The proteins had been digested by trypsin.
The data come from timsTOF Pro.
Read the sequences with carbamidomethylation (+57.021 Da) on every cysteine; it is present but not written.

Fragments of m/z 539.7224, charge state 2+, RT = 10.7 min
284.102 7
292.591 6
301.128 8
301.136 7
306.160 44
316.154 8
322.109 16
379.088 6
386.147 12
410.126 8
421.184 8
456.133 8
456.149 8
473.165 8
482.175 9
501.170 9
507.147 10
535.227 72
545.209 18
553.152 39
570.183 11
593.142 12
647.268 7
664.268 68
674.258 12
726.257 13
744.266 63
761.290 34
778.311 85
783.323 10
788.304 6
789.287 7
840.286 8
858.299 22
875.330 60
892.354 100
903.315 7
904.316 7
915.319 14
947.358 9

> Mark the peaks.
y2 306.160 | y3 421.184 | y4 535.227 | y5 664.268 | y6 778.311 | y7 892.354 | b2 301.128 | b7 904.316 | y6-NH3 761.290 | y7-NH3 875.330 | b2-NH3 284.102

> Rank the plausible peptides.
WNNENDMR - secure, 99%

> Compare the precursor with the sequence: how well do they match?
With a calculated m/z of 539.7222, the error comes to +0.4 ppm.